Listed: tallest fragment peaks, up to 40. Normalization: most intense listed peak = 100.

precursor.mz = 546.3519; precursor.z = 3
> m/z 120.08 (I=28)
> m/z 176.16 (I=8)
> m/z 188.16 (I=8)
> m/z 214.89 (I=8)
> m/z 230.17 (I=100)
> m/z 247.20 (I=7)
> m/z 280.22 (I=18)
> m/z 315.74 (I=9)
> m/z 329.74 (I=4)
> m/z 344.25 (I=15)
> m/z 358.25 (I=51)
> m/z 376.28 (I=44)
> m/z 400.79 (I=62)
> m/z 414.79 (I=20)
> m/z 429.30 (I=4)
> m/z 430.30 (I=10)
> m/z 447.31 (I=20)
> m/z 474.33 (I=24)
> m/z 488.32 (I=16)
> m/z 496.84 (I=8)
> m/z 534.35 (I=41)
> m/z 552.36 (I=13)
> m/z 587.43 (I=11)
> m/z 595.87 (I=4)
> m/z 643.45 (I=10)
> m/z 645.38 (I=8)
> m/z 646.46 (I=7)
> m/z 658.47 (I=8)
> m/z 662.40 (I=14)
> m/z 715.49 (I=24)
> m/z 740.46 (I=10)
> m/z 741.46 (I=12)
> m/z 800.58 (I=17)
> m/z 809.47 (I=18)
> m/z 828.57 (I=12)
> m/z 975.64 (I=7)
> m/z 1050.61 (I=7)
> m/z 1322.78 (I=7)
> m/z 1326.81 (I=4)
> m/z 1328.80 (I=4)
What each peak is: 376.28 y1; 447.31 y2; 534.35 y3; 662.40 y4; 809.47 y5; 1050.61 y8; 587.43 b1; 658.47 b2; 329.74 b2 2+; 715.49 b3; 358.25 b3 2+; 828.57 b4; 414.79 b4 2+; 975.64 b5; 488.32 b5 2+; 552.36 b6 2+; 595.87 b7 2+; 429.30 y2-H2O; 645.38 y4-NH3; 800.58 a4; 120.08 immonium F; 230.17 cleaved tag
Sequences that fit:
1. (+229.16)-K(+229.16)AGIFQSAK(+229.16) - 99%
Modifications: a TMT 6/10/11-plex tag on the N-terminus, a TMT 6/10/11-plex tag on K1 and a TMT 6/10/11-plex tag on K9; Monoisotopic mass: 1636.0281 Da; From protein: Cytochrome c oxidase subunit 6C (Cox6c, Q9CPQ1); Location: 68-76; Taxon: Mus musculus

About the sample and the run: The origin of the sample is Mus musculus. The sample: material: skeletal muscle. Digestion protease: trypsin. The instrument in this experiment was Q Exactive HF.